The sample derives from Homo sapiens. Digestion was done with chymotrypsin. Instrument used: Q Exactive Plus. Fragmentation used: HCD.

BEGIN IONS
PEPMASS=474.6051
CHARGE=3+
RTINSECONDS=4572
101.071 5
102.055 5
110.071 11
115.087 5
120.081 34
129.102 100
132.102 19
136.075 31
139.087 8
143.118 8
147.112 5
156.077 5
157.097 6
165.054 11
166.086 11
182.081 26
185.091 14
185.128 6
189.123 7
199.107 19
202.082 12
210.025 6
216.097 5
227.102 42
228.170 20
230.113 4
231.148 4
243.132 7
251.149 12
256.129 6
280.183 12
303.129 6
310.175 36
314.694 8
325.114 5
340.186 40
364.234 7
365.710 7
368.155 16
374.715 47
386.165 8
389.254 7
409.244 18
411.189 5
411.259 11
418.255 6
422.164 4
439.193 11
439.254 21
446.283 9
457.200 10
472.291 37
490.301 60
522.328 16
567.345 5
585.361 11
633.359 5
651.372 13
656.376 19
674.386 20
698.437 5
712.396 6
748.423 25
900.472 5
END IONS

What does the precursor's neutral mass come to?
Using (m/z − 1.00728) × 3, the mass is 1420.793 Da.

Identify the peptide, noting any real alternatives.
KLFTPSPEIVKY (secure, 99%)

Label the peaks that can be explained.
102.06 is immonium E, 120.08 is immonium F, 136.08 is immonium Y, 157.10 is internal PS-CO, 182.08 is y_1, 185.09 is internal PS, 199.11 is internal TP, 227.10 is internal PE, 228.17 is internal VK, 243.13 is internal EI, 310.18 is y_2, 340.19 is internal PEI, 365.71 is y_6-H2O^2+, 374.72 is y_6^2+, 389.25 is b_3, 409.24 is y_3, 411.19 is internal PSPE, 439.25 is internal PEIV, 472.29 is b_4-H2O, 490.30 is b_4, 522.33 is y_4, 567.35 is internal PEIVK, 633.36 is y_5-H2O, 651.37 is y_5, 656.38 is b_6-H2O, 674.39 is b_6, 748.42 is y_6

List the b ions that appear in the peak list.
b3, b4 and b6.